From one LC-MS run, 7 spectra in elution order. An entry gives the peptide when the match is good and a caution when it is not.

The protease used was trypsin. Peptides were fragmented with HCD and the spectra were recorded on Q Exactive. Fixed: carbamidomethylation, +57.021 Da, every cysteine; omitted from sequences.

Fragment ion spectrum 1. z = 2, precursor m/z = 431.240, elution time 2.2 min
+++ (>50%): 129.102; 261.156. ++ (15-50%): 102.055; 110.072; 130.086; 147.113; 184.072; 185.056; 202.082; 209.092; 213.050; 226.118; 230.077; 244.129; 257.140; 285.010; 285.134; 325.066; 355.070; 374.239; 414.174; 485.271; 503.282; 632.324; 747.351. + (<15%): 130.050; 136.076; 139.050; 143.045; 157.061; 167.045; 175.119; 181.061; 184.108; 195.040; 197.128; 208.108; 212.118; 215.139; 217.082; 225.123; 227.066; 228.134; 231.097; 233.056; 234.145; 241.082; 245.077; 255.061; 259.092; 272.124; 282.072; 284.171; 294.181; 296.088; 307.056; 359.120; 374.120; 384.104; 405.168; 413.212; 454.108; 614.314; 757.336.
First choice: KTEELNK
Probability correct: 85%
Formula: C36H64N10O14; Monoisotopic mass: 860.4603 Da; Intensity explained: 38%
Fragment assignments: y1-18 (129.102), y2 (261.156), y1 (147.113), y1-17 (130.086), y5 (632.324), y4 (503.282), y2-17 (244.129), y4-18 (485.271), y3 (374.239), imm. E (102.055), y5-18 (614.314)

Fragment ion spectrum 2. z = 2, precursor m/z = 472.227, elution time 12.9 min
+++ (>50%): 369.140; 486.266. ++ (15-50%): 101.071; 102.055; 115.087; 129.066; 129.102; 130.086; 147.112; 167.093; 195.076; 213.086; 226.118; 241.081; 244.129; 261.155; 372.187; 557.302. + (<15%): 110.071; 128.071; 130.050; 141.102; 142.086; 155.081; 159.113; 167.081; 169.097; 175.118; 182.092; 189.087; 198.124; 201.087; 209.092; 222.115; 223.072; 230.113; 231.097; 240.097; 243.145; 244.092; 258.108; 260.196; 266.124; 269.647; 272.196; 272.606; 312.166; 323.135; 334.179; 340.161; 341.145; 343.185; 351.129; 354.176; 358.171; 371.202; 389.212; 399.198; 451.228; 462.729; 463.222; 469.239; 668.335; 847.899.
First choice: EEQAPQNK
Probability correct: 99%
Formula: C38H62N12O16; Monoisotopic mass: 942.4407 Da; Intensity explained: 65%
Fragment assignments: y4 (486.266), b3-18 (369.140), y1-18 (129.102), b2-18 (241.081), int. PQ (226.118), imm. Q (101.071), y2 (261.155), y1 (147.112), y5 (557.302), a1 (102.055), y1-17 (130.086), y3-17 (372.187), y2-17 (244.129), int. AP-28 (141.102), y6-17 (668.335), int. EQ (258.108), int. EQ-28 (230.113), int. PQN (340.161), int. EQ-18 (240.097), a2 (231.097), int. PQ-28 (198.124), y3-18 (371.202), y4-17 (469.239), precursor-18(2+) (463.222), y3 (389.212), int. AP (169.097), y6(2+) (343.185), y2-18 (243.145)

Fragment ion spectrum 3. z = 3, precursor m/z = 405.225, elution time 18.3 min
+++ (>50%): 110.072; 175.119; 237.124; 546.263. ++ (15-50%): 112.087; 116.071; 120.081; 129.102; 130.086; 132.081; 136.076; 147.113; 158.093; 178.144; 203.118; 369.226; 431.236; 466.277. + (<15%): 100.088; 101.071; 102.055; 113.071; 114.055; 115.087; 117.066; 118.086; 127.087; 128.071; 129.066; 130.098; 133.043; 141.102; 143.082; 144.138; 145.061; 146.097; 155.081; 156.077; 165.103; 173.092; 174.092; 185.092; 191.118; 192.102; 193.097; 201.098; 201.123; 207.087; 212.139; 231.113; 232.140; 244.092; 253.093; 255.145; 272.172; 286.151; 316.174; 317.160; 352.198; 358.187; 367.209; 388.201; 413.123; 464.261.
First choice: unknown

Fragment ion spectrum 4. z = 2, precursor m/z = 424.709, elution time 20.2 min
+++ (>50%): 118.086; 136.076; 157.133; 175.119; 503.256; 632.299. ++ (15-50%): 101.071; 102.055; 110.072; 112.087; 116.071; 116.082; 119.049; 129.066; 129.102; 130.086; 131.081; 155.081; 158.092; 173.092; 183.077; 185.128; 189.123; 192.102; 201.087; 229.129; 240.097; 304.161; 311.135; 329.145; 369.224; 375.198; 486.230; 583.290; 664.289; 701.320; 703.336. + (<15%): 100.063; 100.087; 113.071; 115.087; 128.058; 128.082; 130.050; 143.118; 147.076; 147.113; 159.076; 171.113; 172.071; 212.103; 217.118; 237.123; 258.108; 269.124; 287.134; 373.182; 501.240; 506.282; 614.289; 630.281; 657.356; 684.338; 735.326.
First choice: LAETSGDR
Probability correct: 45%
Fragment assignments: y1 (175.119), a2 (157.133), b2 (185.128), imm. E (102.055), y1-17 (158.092), imm. R-17 (112.087), y6 (664.289), y7 (735.326)

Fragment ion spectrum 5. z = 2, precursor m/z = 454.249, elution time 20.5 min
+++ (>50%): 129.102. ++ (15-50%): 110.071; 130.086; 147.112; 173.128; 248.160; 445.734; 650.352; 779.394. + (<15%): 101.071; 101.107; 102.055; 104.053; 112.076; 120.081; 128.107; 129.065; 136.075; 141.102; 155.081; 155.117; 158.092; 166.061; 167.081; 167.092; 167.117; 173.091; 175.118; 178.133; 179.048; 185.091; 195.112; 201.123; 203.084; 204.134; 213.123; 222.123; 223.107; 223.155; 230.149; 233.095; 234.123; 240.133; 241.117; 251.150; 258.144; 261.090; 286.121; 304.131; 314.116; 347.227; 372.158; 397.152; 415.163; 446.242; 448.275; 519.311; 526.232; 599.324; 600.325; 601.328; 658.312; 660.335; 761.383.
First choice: EMAKTISK
Probability correct: 55%
Fragment assignments: y1-18 (129.102), y1-17 (130.086), y1 (147.112), precursor-17(2+) (445.734), y3 (347.227), a2 (233.095), a1 (102.055), a3 (304.131), b7 (761.383), imm. M (104.053), y4 (448.275), b2 (261.090), imm. K (101.107), b3-18 (314.116)

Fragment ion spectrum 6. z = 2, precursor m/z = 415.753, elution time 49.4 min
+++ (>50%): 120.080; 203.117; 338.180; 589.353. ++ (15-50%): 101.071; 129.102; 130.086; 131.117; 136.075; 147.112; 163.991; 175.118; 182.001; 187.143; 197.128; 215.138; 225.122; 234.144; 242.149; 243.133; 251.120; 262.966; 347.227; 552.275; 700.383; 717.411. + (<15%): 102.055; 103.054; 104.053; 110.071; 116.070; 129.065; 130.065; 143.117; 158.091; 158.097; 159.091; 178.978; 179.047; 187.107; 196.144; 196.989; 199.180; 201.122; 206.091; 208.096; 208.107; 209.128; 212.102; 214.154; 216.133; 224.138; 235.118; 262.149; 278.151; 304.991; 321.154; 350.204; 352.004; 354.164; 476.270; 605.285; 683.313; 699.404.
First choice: LQLELSK
Probability correct: 95%
Formula: C37H67N9O12; Monoisotopic mass: 829.4909 Da; Intensity explained: 33%
Fragment assignments: y5 (589.353), y1-18 (129.102), y2 (234.144), y1 (147.112), b2 (242.149), y6-17 (700.383), b2-17 (225.122), y1-17 (130.086), y3 (347.227), y6 (717.411), imm. Q (101.071), imm. E (102.055), y4 (476.270), a2 (214.154), y2-18 (216.133), b2-18 (224.138), y6-18(2+) (350.204), y6-18 (699.404)

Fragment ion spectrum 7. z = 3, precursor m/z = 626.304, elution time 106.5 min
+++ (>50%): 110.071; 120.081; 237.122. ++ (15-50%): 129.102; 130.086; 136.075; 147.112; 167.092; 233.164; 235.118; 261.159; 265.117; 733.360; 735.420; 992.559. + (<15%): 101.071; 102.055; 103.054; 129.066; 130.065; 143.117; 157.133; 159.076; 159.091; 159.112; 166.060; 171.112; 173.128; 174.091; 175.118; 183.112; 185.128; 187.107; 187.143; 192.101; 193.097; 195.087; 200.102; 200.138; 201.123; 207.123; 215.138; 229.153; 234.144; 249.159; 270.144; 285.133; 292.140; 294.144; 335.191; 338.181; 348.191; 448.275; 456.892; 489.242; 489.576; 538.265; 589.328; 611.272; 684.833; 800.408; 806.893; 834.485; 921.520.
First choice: TYFPHFDVSHGSAQVKG
Probability correct: 90%
Formula: C86H121N23O25; Monoisotopic mass: 1875.8904 Da; Intensity explained: 55%
Fragment assignments: imm. F (120.081), a2 (237.122), imm. H (110.071), imm. Y (136.075), y14(2+) (733.360), b2 (265.117), int. HG-28 (167.092), int. PH (235.118), imm. Q (101.071), y14(3+) M+1 (489.576), y14(3+) (489.242), y2-17 (187.107), y13(2+) (684.833), y15(2+) (806.893), y15(3+) (538.265), int. HF (285.133), y6 (589.328), int. SA (159.076), int. AQ (200.102), int. PH-28 (207.123), int. HG (195.087)
Probable second peptide in the scan: FLASVSTVLTSK, charge 2, m/z 626.86; its peaks: y1 (147.112), y2 (234.144), b2 (261.159), y3 (335.191), y4 (448.275), y7 (735.420), y8 (834.485), y9 (921.520), y10 (992.559)